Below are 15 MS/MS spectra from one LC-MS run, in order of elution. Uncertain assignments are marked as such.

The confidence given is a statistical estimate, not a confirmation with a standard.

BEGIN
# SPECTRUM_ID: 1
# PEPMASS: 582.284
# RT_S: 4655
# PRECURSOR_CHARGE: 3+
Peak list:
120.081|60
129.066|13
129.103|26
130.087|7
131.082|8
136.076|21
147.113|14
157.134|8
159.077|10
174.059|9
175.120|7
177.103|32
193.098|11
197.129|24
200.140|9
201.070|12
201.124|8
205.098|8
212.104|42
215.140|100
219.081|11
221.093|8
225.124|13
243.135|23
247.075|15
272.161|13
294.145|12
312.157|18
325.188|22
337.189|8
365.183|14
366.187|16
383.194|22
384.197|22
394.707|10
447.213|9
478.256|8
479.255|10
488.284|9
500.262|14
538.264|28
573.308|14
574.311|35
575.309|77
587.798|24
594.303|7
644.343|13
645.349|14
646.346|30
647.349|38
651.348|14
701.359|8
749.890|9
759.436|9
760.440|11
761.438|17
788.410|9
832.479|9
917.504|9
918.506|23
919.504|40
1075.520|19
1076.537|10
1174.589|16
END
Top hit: MDPNIVGTEHYEIAR
P(correct): 99%
Also possible: none
Modified residues: none
Matched peaks: 175.120 y1; 488.284 y4; 651.348 y5; 788.410 y6; 394.707 y6++; 1075.520 y9; 538.264 y9++; 1174.589 y10; 587.798 y10++; 644.343 y11++; 701.359 y12++; 749.890 y13++; 500.262 y13+++; 247.075 b2; 219.081 a2; 136.076 immonium Y

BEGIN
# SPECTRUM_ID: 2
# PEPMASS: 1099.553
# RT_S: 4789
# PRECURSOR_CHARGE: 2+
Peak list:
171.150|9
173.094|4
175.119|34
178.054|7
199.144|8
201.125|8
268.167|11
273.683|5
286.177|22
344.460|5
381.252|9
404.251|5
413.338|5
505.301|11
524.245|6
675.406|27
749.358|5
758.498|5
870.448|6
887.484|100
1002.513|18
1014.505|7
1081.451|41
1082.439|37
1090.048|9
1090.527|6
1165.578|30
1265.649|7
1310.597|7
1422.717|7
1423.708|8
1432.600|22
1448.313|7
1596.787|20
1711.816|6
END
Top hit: VVSLSDSSGTVYDPDGITKEK isolated at M+1
P(correct): 99%
Also possible: none
Modified residues: none
Matched peaks: 404.251 y3; 505.301 y4; 675.406 y6; 887.484 y8; 1002.513 y9; 1165.578 y10; 1422.717 y13; 1596.787 y15; 1711.816 y16; 199.144 b2; 286.177 b3; 268.167 b3-H2O; 381.252 b4-H2O; 1014.505 b11-H2O; 171.150 a2; 1090.048 precursor-H2O++; 1090.527 precursor-NH3++; 201.125 int SL

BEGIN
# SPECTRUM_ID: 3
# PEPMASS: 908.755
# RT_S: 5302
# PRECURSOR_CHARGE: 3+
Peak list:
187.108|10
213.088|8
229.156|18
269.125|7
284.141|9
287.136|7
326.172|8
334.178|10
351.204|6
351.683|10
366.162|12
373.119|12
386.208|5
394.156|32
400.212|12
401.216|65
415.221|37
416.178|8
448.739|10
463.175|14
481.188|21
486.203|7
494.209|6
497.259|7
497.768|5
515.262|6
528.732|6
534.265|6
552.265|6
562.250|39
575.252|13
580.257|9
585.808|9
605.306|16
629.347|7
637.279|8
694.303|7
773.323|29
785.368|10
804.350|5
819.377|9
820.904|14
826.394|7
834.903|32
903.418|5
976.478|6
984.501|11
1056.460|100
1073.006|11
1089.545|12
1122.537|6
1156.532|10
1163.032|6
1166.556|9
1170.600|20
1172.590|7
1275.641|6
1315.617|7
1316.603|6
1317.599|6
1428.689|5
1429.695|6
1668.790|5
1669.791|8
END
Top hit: C[+39.9949]LHSVGGPLHDGKNNVPWPC[+57.0215]DPER
P(correct): 40%
Also possible: none
Matched peaks: 401.216 y3; 773.323 y6; 1056.460 y8; 528.732 y8++; 1073.006 y19++; 1122.537 y20++; 394.156 b3; 481.188 b4; 580.257 b5; 637.279 b6; 694.303 b7; 1156.532 b11; 785.368 b15++; 1668.790 b16; 834.903 b16++; 976.478 b18++; 287.136 y2-NH3; 463.175 b4-H2O; 562.250 b5-H2O; 826.394 b16-NH3++; 366.162 a3; 552.265 a5; 187.108 int SV; 213.088 int DP; 284.141 int PW; 373.119 int PC[+57.0215]D; 1669.791 b16 13C

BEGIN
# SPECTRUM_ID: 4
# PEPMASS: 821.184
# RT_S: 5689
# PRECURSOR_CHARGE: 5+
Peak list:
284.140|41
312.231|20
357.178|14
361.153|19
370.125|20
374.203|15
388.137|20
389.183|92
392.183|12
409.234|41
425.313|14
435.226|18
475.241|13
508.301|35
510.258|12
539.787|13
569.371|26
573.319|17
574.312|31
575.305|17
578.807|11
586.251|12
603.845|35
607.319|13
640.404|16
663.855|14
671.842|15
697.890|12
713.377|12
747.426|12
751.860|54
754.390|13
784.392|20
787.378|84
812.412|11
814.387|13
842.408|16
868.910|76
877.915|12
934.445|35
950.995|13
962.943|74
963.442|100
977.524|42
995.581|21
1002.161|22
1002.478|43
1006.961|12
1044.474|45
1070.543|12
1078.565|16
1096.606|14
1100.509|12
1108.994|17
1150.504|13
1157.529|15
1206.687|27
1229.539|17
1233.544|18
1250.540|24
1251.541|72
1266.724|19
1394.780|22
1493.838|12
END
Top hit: VVDDLNQPVKC[+57.0215]DIEEEEYGMYAC[+57.0215]TYTPEKDVPHR isolated at M+2
P(correct): 90%
Also possible: none
Modified residues: carbamidomethylation on C11 and carbamidomethylation on C23
Matched peaks: 409.234 y3; 508.301 y4; 977.524 y8; 1078.565 y9; 539.787 y9++; 671.842 y11++; 751.860 y12++; 787.378 y13++; 868.910 y14++; 962.943 y16++; 1044.474 y17++; 1108.994 y18++; 784.392 b7; 877.915 b15++; 1006.961 b17++; 1229.539 y20-NH3++; 370.125 int EEE-H2O; 388.137 int EEE; 963.442 y16++ 13C

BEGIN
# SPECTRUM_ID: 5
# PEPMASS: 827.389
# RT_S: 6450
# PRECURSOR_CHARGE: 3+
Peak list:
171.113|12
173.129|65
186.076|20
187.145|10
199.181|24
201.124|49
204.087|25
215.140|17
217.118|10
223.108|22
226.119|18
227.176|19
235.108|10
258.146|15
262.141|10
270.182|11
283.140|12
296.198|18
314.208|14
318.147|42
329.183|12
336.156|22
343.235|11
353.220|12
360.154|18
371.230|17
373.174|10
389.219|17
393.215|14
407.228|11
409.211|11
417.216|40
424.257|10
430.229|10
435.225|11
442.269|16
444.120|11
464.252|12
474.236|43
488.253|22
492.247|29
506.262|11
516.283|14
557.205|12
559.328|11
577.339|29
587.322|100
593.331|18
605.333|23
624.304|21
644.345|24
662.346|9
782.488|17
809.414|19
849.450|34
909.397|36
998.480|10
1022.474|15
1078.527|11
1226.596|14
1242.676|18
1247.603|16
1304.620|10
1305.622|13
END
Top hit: TVGDPFDSVEQGPQIDQEQFDK isolated at M+1
P(correct): 90%
Also possible: none
Modified residues: none
Matched peaks: 262.141 y2; 409.211 y3; 909.397 y7; 1022.474 y8; 1247.603 y10; 624.304 y10++; 1304.620 y11; 201.124 b2; 258.146 b3; 373.174 b4; 173.129 a2; 283.140 int QGP; 360.154 int DPF; 1305.622 y11 13C

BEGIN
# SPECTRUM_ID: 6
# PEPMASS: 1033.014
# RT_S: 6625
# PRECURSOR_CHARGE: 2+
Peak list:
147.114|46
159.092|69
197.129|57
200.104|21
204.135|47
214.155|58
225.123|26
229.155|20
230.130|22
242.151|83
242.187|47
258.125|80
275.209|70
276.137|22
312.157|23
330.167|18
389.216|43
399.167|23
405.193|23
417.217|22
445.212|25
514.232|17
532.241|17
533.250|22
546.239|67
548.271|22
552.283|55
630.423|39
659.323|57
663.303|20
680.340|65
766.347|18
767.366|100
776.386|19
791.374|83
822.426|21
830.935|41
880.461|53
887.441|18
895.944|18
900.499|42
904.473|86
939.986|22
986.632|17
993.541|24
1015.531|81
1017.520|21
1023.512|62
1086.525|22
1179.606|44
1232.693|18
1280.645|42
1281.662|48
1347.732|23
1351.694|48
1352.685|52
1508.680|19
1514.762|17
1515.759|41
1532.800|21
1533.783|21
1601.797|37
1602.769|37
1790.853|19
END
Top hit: QLGYSYATDALLSGAYGQGK isolated at M+2
P(correct): 80%
Also possible: Q[+0.9840]LGYSYATDALLSGAYGQGK isolated at M+1 (15%)
Matched peaks, assuming the first: 147.114 y1; 204.135 y2; 389.216 y4; 552.283 y5; 680.340 y7; 767.366 y8; 880.461 y9; 993.541 y10; 1179.606 y12; 1280.645 y13; 1351.694 y14; 1514.762 y15; 1601.797 y16; 242.151 b2; 663.303 y7-NH3; 225.123 b2-NH3; 445.212 b4-NH3; 532.241 b5-NH3; 766.347 b7-NH3; 214.155 a2; 1023.512 precursor-NH3++; 1352.685 y14 13C; 1515.759 y15 13C

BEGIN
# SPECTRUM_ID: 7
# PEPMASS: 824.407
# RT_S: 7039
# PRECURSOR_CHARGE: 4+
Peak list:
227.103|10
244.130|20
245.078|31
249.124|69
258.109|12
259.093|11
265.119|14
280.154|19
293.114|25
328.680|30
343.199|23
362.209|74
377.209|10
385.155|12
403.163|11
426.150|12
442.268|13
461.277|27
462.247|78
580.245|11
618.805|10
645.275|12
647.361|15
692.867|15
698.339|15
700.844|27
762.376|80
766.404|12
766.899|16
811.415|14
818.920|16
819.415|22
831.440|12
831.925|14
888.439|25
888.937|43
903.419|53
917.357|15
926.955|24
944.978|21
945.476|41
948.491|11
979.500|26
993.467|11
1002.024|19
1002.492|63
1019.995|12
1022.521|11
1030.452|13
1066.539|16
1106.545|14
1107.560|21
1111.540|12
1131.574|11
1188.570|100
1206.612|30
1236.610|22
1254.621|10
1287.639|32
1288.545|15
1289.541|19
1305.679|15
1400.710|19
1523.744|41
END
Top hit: EPPRPPPPEQEWSEIPSEVYHLSDTTFK isolated at M+2
P(correct): 90%
Also possible: none
Modified residues: none
Matched peaks: 698.339 y6; 811.415 y7; 948.491 y8; 1111.540 y9; 1523.744 y13; 762.376 y13++; 818.920 y14++; 926.955 y16++; 1019.995 y17++; 227.103 b2; 1254.621 b11; 462.247 b4-H2O; 280.154 b5-H2O++; 328.680 b6-H2O++; 377.209 b7-H2O++; 979.500 b9-H2O; 1107.560 b10-H2O; 1236.610 b11-H2O; 618.805 b11-H2O++; 385.155 int EWS-H2O; 403.163 int EWS; 819.415 y14++ 13C

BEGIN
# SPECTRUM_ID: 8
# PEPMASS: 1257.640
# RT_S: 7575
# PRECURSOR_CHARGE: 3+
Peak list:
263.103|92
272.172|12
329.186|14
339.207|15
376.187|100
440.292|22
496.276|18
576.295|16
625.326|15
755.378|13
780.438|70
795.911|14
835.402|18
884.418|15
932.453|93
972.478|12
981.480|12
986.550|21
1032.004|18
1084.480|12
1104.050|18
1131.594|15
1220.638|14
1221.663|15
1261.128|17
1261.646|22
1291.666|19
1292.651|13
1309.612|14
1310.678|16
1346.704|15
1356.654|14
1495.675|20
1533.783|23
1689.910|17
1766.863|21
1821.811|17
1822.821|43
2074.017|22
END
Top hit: DFIISQMNEAVNSISGTAQATGPSEPHPLETSGALAK isolated at M+2
P(correct): 85%
Also possible: none
Modified residues: none
Matched peaks: 986.550 y10; 1533.783 y15; 795.911 y16++; 1104.050 y23++; 1261.128 y26++; 1310.678 y27++; 263.103 b2; 376.187 b3; 576.295 b5; 835.402 b7

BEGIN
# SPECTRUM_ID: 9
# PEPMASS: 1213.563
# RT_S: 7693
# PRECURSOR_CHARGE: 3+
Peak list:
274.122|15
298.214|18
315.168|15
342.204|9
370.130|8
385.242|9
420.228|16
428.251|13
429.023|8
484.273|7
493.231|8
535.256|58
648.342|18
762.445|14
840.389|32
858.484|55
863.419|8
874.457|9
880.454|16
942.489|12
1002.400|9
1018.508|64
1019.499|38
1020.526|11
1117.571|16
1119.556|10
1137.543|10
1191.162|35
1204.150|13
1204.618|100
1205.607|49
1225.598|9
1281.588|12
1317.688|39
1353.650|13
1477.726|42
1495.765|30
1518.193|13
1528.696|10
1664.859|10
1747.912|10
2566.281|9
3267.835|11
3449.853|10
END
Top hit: FDPETHLPTVTDDC[+57.0215]TGC[+57.0215]TLC[+57.0215]LSVC[+57.0215]PIIDC[+57.0215]IK isolated at M+1
P(correct): 90%
Also possible: none
Modified residues: carbamidomethylation on C14, carbamidomethylation on C17, carbamidomethylation on C20, carbamidomethylation on C24 and carbamidomethylation on C29
Matched peaks: 420.228 y3; 535.256 y4; 648.342 y5; 858.484 y7; 1018.508 y8; 1117.571 y9; 1204.618 y10; 1317.688 y11; 1477.726 y12; 840.389 b7; 1137.543 b10; 1353.650 b12; 1119.556 b10-H2O; 274.122 int LC[+57.0215]; 342.204 int IID

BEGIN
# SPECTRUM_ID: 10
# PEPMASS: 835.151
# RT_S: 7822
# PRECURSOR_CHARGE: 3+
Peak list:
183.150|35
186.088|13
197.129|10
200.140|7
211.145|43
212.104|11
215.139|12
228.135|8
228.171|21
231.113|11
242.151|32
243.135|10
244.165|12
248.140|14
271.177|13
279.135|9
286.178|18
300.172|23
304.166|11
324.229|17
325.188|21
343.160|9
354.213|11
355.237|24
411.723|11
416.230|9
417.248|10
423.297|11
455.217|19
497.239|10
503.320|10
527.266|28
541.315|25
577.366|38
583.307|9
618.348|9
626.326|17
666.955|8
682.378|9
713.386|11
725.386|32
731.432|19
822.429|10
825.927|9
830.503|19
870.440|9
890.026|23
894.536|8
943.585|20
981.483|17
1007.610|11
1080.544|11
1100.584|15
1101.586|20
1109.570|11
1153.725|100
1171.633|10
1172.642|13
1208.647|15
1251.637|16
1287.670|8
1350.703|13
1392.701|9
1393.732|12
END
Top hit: no peptide assigned

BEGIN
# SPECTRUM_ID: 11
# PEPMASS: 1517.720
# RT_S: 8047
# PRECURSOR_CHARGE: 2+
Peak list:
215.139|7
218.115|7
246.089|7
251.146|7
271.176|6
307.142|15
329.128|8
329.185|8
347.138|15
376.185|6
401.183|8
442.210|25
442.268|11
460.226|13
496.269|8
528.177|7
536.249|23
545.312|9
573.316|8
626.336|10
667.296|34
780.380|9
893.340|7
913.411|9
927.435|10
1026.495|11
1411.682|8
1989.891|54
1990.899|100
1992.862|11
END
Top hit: MNTLLANGEVPGLFEGDEYTTLMTQC[+57.0215]K isolated at M+2
P(correct): 70%
Also possible: MNTLLAN[+0.9840]GEVPGLFEGDEYTTLMTQC[+57.0215]K isolated at M+1 (20%)
Matched peaks, assuming the first: 307.142 y2; 536.249 y4; 667.296 y5; 780.380 y6; 1989.891 y17; 246.089 b2; 347.138 b3; 460.226 b4; 573.316 b5; 329.128 b3-H2O; 442.210 b4-H2O; 626.336 b6-H2O; 927.435 b9-NH3; 1026.495 b10-NH3; 545.312 a5; 215.139 int TL; 442.268 int NTLL; 1990.899 y17 13C

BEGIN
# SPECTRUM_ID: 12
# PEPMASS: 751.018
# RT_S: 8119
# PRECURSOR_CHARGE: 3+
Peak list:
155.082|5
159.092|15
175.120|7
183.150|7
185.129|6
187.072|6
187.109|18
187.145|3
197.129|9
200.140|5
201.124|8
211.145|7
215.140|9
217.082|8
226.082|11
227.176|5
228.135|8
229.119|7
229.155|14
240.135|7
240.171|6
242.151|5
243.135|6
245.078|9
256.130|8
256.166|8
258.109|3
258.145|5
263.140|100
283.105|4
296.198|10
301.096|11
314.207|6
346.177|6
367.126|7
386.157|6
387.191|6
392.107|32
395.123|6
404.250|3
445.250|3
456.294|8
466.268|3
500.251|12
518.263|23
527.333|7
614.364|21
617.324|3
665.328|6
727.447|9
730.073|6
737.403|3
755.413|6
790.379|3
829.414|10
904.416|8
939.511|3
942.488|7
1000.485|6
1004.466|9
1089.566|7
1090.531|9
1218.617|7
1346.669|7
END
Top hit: ENGEEMTLQEFIDYFKEK isolated at M+1
P(correct): 75%
Also possible: EN[+0.9840]GEEMTLQEFIDYFKEK (15%)
Matched peaks, assuming the first: 404.250 y3; 829.414 y6; 942.488 y7; 1089.566 y8; 1218.617 y9; 1346.669 y10; 258.145 y2-H2O; 665.328 y10-NH3++; 226.082 b2-H2O; 283.105 b3-H2O

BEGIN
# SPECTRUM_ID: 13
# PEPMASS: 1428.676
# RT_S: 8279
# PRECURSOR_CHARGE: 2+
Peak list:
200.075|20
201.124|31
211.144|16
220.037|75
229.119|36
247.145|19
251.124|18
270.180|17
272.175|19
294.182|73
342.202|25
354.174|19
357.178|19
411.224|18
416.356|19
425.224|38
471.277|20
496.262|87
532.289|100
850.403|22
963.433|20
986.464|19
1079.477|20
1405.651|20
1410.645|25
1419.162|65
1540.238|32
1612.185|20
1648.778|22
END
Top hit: EVISEYDKDQNGTIEFDEFVAMFK isolated at M+2
P(correct): 80%
Also possible: EVISEYDKDQN[+0.9840]GTIEFDEFVAMFK isolated at M+1 (5%)
Matched peaks, assuming the first: 294.182 y2; 425.224 y3; 496.262 y4; 986.464 y8; 229.119 b2; 342.202 b3; 1079.477 b9; 411.224 b4-H2O; 201.124 a2; 1419.162 precursor-NH3++; 247.145 int FV

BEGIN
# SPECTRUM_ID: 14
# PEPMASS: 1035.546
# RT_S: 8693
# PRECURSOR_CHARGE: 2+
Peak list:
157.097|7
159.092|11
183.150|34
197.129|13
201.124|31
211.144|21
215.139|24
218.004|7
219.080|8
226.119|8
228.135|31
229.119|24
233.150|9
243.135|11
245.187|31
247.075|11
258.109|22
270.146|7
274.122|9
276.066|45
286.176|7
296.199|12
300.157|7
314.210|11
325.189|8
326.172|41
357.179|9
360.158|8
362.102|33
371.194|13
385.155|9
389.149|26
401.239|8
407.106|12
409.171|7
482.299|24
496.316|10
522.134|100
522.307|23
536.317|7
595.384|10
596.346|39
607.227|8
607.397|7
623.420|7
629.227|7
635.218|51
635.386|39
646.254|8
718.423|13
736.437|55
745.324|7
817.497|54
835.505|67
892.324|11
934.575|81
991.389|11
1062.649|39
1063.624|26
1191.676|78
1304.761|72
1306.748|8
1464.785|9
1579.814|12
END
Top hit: VTLAHLTVVQELC[+57.0215]DMDLL
P(correct): 99%
Also possible: none
Modified residues: carbamidomethylation on C13
Matched peaks: 245.187 y2; 201.124 b2; 314.210 b3; 522.307 b5; 635.386 b6; 736.437 b7; 835.505 b8; 934.575 b9; 1062.649 b10; 1191.676 b11; 596.346 b11++; 1304.761 b12; 1464.785 b13; 1579.814 b14; 296.199 b3-H2O; 718.423 b7-H2O; 817.497 b8-H2O; 607.397 a6; 197.129 int TL-H2O; 215.139 int TL; 219.080 int DM-CO; 228.135 int VQ; 229.119 int DL; 243.135 int EL; 247.075 int DM; 258.109 int QE; 274.122 int LC[+57.0215]; 276.066 int C[+57.0215]D; 286.176 int TLA; 357.179 int VQE; 360.158 int MDL; 362.102 int DMD; 371.194 int QEL; 389.149 int LC[+57.0215]D; 407.106 int C[+57.0215]DM; 522.134 int C[+57.0215]DMD

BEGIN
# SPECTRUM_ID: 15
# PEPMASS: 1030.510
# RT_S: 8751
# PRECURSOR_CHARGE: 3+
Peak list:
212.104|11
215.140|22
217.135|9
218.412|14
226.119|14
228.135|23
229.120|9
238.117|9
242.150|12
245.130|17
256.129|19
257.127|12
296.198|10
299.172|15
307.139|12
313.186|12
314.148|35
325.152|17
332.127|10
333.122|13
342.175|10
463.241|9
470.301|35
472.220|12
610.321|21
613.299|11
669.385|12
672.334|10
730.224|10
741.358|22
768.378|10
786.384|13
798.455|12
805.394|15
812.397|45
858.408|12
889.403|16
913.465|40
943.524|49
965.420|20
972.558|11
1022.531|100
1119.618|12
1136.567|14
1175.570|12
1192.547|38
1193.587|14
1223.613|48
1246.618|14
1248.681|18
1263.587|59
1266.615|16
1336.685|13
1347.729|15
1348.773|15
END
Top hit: AINPEC[+57.0215]GFFGVAPGTSFLSNPIAMSTFQK isolated at M+1
P(correct): 90%
Also possible: none
Modified residues: carbamidomethylation on C6
Matched peaks: 610.321 y5; 741.358 y6; 812.397 y7; 463.241 y8++; 1022.531 y9; 1136.567 y10; 1223.613 y11; 1336.685 y12; 913.465 y17++; 299.172 b3; 889.403 b8; 1192.547 b11; 1263.587 b12; 1193.587 y23-H2O++; 212.104 int NP; 226.119 int APG; 228.135 int IN; 238.117 int PGT-H2O; 256.129 int PGT

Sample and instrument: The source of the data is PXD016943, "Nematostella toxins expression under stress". The sample was sourced from Nematostella vectensis. Sample conditions: material: whole polyps (3 females pooled); strain: North Carolina population; treatment: control (20 °C, normal conditions). Proteolytic enzyme: trypsin. The peptide ions were fragmented by HCD; the mass spectrometer was Q Exactive.